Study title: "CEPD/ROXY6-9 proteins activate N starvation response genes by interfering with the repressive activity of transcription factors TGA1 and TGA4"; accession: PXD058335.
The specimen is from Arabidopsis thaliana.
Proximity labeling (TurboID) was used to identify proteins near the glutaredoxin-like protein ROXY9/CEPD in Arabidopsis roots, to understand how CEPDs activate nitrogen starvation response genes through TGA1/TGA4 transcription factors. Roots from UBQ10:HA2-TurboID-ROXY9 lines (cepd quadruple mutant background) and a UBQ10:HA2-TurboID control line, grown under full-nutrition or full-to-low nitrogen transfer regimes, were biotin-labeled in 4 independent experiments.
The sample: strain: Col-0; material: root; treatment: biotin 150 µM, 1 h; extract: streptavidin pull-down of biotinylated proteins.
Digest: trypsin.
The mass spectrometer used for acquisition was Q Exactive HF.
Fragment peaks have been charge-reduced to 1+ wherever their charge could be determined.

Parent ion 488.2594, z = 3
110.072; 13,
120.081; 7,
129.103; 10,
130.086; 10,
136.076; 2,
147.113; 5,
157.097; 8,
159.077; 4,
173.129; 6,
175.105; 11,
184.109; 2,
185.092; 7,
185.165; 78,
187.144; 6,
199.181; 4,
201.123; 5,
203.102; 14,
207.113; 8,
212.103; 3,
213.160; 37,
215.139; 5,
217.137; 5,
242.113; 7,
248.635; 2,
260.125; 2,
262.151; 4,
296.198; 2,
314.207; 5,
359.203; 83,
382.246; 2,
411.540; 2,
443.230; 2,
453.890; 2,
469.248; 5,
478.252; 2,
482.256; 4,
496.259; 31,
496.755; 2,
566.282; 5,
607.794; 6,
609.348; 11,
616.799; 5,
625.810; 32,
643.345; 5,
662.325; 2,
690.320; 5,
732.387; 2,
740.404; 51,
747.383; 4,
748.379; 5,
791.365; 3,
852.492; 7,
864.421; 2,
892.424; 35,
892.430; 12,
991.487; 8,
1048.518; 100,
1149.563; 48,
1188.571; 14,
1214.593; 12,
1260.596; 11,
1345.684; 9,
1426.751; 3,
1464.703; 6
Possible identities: {"VLTTGVN[Ammonia-loss]GELHPSR": 0.70}
Precursor neutral mass: 1461.756 Da
Peak annotations: {"imm(H)": 110.072, "internal GV-CO": 129.103, "internal GV": 157.097, "internal TG": 159.077, "internal PS": 185.092, "a2": 185.165, "internal LT-CO": 187.144, "internal TT": 203.102, "b2": 213.160, "internal LT": 215.139, "internal TTG-H2O": 242.113, "y4++": 248.635, "internal TTG": 260.125, "y2": 262.151, "b3-H2O": 296.198, "b3": 314.207, "y3": 359.203, "y4-H2O": 478.252, "p-H2O+++": 482.256, "y4": 496.259, "y11-H2O++": 566.282, "y5": 609.348, "y12-H2O++": 616.799, "y12++": 625.810, "y8": 892.430, "y9": 991.487, "y10": 1048.518, "y11": 1149.563, "y13-H2O": 1345.684}